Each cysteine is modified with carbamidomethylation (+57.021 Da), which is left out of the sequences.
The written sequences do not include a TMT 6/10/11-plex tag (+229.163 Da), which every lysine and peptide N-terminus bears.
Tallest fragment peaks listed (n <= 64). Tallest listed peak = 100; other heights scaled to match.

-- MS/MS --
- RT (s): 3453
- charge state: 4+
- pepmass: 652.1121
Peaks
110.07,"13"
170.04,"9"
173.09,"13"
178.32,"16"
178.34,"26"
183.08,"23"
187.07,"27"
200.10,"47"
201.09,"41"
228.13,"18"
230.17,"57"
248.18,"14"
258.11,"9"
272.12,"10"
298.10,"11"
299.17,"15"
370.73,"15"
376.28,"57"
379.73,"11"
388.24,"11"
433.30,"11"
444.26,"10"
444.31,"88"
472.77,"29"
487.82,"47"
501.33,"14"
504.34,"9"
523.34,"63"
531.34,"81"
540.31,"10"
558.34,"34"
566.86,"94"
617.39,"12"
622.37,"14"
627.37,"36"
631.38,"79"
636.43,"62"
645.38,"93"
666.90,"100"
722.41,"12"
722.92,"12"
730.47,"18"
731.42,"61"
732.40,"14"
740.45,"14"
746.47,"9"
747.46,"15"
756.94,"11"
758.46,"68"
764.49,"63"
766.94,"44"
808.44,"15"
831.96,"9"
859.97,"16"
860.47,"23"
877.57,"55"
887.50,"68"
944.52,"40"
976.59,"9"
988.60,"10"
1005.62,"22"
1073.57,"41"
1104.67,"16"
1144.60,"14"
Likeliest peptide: ASLGSLEGEAEAEASSPKGK
How sure: very high
Formula: C103[13C]12H192N25[15N]3O39 | Intensity explained: 67% | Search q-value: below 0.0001 | Protein: Neuroblast differentiation-associated protein AHNAK (AHNAK, Q09666) | Precursor neutral mass: 2604.419 Da | Residues the ladder does not order: A1-S2, P17-K18
Fragment ions: internal EA-CO at 173.09, internal EA-H2O at 183.08, internal EG at 187.07, internal EA at 201.09, cleaved tag at 230.17, internal GEA at 258.11, internal AEA at 272.12, y1 at 376.28, b2 at 388.24, y2 at 433.30, y4^2+ at 444.31, y5^2+ at 487.82, b3 at 501.33, y6^2+ at 531.34, b4 at 558.34, y7^2+ at 566.86, y8-H2O^2+ at 622.37, b5-H2O at 627.37, y8^2+ at 631.38, b5 at 645.38, y9^2+ at 666.90, y10-H2O^2+ at 722.41, y10-H2O^2+ 13C at 722.92, y10^2+ at 731.42, b6-H2O at 740.45, b6 at 758.46, y11^2+ at 766.94, y13^2+ at 859.97, y13^2+ 13C at 860.47, b7 at 887.50, b8 at 944.52, b9 at 1073.57, b10 at 1144.60

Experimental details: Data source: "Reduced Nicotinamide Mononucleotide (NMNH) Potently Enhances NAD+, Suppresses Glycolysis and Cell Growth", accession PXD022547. This one is from Homo sapiens. Conditions of this sample: material: cultured cells. Digestion enzyme: trypsin. MS instrument: Orbitrap Fusion Lumos | fragmentation: HCD.